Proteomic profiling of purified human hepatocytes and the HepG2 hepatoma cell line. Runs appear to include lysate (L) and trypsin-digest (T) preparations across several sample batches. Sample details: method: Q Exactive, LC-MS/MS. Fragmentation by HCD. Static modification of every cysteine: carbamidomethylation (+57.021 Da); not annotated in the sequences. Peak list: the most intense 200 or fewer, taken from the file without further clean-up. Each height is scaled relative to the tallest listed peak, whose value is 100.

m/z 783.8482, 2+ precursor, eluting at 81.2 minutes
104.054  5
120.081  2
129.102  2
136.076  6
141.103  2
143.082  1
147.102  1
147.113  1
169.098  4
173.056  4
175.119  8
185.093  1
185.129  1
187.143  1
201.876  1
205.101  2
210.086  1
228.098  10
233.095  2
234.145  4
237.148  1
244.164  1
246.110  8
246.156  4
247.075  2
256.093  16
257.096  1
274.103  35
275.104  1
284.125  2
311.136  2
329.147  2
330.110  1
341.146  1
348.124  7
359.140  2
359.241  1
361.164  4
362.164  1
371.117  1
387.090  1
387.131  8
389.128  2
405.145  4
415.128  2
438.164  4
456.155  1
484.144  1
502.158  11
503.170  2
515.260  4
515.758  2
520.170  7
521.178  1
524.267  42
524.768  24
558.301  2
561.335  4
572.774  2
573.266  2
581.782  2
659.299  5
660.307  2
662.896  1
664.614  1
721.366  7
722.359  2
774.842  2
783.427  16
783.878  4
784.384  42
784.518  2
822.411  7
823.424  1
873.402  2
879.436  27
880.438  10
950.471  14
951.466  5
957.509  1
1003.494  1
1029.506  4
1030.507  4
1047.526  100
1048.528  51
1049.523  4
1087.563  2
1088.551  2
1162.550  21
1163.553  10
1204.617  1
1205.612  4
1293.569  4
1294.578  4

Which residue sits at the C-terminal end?
It is arginine (R).

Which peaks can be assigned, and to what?
- 104.054: imm. M
- 141.103: internal-PA-CO
- 169.098: internal-PA
- 173.056: b2
- 175.119: y1
- 185.129: internal-LA
- 205.101: internal-TM-CO
- 233.095: internal-TM
- 246.110: a3
- 246.156: y2
- 247.075: internal-MD
- 256.093: b3-H2O
- 257.096: b3-H2O isotope
- 274.103: b3
- 275.104: b3 isotope
- 284.125: internal-DPA
- 330.110: internal-TMD-H2O
- 341.146: internal-DPAG
- 348.124: internal-TMD
- 359.241: y3
- 387.131: b4-H2O
- 405.145: b4
- 502.158: b5-H2O
- 515.260: y10-H2O^2+
- 515.758: y10-H2O^2+ isotope
- 520.170: b5
- 521.178: b5 isotope
- 524.267: y10^2+
- 524.768: y10^2+ isotope
- 561.335: y5
- 572.774: y11-H2O^2+
- 573.266: y11-NH3^2+
- 581.782: y11^2+
- 721.366: y6
- 774.842: p-H2O^2+
- 822.411: y7
- 879.436: y8
- 880.438: y8 isotope
- 950.471: y9
- 951.466: y9 isotope
- 1029.506: y10-H2O
- 1030.507: y10-H2O isotope
- 1047.526: y10
- 1048.528: y10 isotope
- 1049.523: y10 2nd isotope
- 1162.550: y11
- 1163.553: y11 isotope

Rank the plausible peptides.
DGTMDPAGTCTTLAR, confident, 99%

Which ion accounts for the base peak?
Peak at m/z 1047.526, assigned y10: the last 10 residues (PAGTCTTLAR), charge 1+.

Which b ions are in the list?
b2, b3, b4 and b5.

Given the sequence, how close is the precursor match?
The theoretical m/z is 783.8480, which gives an error of +0.3 ppm.